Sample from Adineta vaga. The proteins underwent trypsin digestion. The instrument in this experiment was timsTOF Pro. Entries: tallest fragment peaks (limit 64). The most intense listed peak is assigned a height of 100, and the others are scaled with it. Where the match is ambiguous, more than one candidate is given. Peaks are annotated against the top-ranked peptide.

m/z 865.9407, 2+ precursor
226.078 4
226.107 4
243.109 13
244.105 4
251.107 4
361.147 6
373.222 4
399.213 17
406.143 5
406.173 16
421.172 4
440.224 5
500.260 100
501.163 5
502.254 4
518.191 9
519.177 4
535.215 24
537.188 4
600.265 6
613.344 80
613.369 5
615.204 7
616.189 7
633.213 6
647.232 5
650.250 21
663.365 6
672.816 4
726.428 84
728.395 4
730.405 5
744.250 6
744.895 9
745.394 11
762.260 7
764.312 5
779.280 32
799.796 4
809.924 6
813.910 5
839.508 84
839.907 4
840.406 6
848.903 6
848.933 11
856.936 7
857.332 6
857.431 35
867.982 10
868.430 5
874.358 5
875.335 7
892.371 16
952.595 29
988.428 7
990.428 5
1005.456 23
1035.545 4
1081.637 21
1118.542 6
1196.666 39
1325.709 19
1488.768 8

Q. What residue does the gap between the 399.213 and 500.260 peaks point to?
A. Observed difference: 101.047. Matching residue: threonine (T). Residue mass: 101.048.

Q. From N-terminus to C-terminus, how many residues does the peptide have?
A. 14 amino acid residues.

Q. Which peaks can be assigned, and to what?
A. 243.11 b2; 399.21 y3; 406.17 b3; 421.17 internal QYE; 500.26 y4; 518.19 b4-NH3; 535.22 b4; 537.19 internal YEDE; 613.34 y5; 633.21 b5-NH3; 650.25 b5; 663.37 y11^2+; 726.43 y6; 744.90 y12^2+; 745.39 y12^2+ isotope; 762.26 b6-NH3; 779.28 b6; 839.51 y7; 856.94 precursor-H2O^2+; 857.43 precursor-NH3^2+; 874.36 b7-H2O; 875.34 b7-NH3; 892.37 b7; 952.60 y8; 988.43 b8-NH3; 1005.46 b8; 1081.64 y9; 1118.54 b9; 1196.67 y10; 1325.71 y11; 1488.77 y12

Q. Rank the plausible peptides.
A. NQYEDEILLITSHR (confidence 99%)

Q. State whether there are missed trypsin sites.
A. Missed cleavages: none.

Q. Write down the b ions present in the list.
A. b2, b3, b4, b5, b6, b7, b8 and b9.

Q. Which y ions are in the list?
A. y3, y4, y5, y6, y7, y8, y9, y10, y11 and y12.